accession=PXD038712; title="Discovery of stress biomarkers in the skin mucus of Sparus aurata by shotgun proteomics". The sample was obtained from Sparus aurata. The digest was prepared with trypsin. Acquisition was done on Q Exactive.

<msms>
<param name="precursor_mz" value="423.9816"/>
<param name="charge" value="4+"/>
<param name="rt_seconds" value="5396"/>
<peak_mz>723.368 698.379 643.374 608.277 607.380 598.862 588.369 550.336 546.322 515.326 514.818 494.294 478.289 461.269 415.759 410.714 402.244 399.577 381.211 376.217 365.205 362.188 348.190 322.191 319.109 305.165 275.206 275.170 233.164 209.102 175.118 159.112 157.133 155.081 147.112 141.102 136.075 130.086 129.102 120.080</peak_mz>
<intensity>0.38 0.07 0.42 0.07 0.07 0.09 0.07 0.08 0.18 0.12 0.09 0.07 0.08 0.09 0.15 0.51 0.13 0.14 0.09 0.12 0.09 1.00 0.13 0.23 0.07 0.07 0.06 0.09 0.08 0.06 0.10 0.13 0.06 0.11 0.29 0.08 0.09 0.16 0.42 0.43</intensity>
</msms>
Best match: RAHLMNPMVPGLTGAK
How sure: 0.99
PTMs: none
Formula: C73H125N23O19S2
Precursor mass error: +0.6 ppm
Explained intensity: 62%
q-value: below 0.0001
Protein match: Tyrosine--tRNA ligase (YARS1, A0A671U9R7)
Position in protein: 239-254
Taxon: Sparus aurata
Measured neutral mass: 1691.897 Da
Fragment matches: y1-H2O = 129.10; y1-NH3 = 130.09; y1 = 147.11; int(PG) = 155.08; int(AH) = 209.10; y3 = 275.17; b5++ = 305.17; y7++ = 322.19; b6++ = 362.19; b3 = 365.21; y4 = 376.22; b7++ = 410.71; b4 = 478.29; y6 = 546.32; y7 = 643.37; b6 = 723.37